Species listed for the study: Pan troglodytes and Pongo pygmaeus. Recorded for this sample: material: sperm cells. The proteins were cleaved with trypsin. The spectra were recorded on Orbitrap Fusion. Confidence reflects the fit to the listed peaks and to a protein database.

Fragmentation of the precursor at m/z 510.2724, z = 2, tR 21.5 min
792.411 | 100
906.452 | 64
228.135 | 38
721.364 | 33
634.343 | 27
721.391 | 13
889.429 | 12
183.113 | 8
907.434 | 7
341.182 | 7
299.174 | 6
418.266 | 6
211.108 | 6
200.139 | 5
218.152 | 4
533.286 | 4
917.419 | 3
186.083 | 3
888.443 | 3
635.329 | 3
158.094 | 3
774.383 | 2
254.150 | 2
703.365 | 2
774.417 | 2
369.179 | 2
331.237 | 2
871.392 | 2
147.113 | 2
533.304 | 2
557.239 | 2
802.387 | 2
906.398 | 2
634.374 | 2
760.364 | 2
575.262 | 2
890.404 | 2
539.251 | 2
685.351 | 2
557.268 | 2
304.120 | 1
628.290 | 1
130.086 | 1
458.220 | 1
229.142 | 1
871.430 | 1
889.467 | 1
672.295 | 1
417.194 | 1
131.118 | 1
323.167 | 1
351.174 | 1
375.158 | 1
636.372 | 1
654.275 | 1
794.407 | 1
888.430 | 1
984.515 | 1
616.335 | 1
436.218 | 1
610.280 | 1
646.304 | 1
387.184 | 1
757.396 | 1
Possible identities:
1) INASTDSLAK | 0.99
Modifications: none
Formula: C42H74N12O17
Precursor mass error: +0.7 ppm
Bond coverage: 9 of 9
Residues whose order the peaks leave open: none
Ion assignments:
792.411 | 100 y8
906.452 | 64 y9
228.135 | 38 b2
721.364 | 33 y7
634.343 | 27 y6
721.391 | 13 unknown
889.429 | 12 y9-NH3
183.113 | 8 unknown
907.434 | 7 unknown
341.182 | 7 unknown
299.174 | 6 b3
418.266 | 6 y4
211.108 | 6 b2-NH3
200.139 | 5 a2
218.152 | 4 y2
533.286 | 4 y5
917.419 | 3 unknown
186.083 | 3 unknown
888.443 | 3 y9-H2O
635.329 | 3 unknown
158.094 | 3 unknown
774.383 | 2 unknown
254.150 | 2 unknown
703.365 | 2 y7-H2O
774.417 | 2 unknown
369.179 | 2 b4-NH3
331.237 | 2 y3
871.392 | 2 unknown
147.113 | 2 y1
533.304 | 2 unknown
557.239 | 2 unknown
802.387 | 2 b8
906.398 | 2 unknown
634.374 | 2 unknown
760.364 | 2 unknown
575.262 | 2 unknown
890.404 | 2 unknown
539.251 | 2 unknown
685.351 | 2 unknown
557.268 | 2 unknown
304.120 | 1 unknown
628.290 | 1 unknown
130.086 | 1 y1-NH3
458.220 | 1 unknown
229.142 | 1 unknown
871.430 | 1 unknown
889.467 | 1 unknown
672.295 | 1 b7-NH3
417.194 | 1 unknown
131.118 | 1 unknown
323.167 | 1 unknown
351.174 | 1 unknown
375.158 | 1 unknown
636.372 | 1 unknown
654.275 | 1 unknown
794.407 | 1 unknown
888.430 | 1 unknown
984.515 | 1 unknown
616.335 | 1 y6-H2O
436.218 | 1 unknown
610.280 | 1 unknown
646.304 | 1 unknown
387.184 | 1 unknown
757.396 | 1 unknown